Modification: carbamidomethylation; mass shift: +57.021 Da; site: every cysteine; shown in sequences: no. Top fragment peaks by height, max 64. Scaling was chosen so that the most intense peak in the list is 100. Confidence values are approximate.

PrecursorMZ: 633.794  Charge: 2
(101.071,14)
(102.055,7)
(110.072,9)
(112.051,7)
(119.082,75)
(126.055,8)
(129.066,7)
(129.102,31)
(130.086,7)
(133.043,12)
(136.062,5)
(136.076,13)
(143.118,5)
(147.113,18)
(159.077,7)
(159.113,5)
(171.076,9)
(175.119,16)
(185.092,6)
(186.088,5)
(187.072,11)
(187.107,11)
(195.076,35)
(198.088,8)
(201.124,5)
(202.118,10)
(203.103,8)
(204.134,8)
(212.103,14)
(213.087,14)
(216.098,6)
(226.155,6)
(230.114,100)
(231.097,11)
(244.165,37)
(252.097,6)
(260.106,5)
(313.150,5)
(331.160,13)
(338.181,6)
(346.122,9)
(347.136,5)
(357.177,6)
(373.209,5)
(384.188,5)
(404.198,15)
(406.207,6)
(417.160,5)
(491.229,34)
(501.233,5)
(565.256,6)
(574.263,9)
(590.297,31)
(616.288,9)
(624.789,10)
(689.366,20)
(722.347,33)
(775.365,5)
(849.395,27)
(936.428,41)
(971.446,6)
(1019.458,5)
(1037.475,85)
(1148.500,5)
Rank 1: TQTSCVVSCPK
How sure: firm
Alternative assignments: none
Theoretical neutral mass: 1265.5744 Da | Matched intensity: 61% | Backbone bonds with an ion: 9 of 10 | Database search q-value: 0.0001 | Protein's organism: Giardia intestinalis | Order taken from the database: T1-Q2
Peaks accounted for: 101.071: Q immonium, 129.102: y1-H2O, 130.086: y1-NH3, 133.043: C(cam) immonium, 147.113: y1, 159.113: internal-VS-CO, 187.107: internal-VS, 202.118: a2, 212.103: b2-H2O, 213.087: b2-NH3, 226.155: y2-H2O, 230.114: b2, 244.165: y2, 260.106: internal-CV, 313.150: b3-H2O, 331.160: b3, 347.136: internal-SCV, 404.198: y3, 491.229: y4, 574.263: y10-H2O++, 590.297: y5, 624.789: prec-H2O++, 689.366: y6, 849.395: y7, 936.428: y8, 1019.458: y9-H2O, 1037.475: y9, 1148.500: y10-NH3

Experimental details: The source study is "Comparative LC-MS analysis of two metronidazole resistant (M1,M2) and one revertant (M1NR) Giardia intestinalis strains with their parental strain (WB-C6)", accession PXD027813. organism=Giardia lamblia ATCC 50803. Experimental condition: material: trophozoite cells; medium: TYI-S-33; strain: WB-C6; genotype: parental, metronidazole sensitive. Digestion: trypsin. Note that the data were acquired on Q Exactive Plus with HCD fragmentation.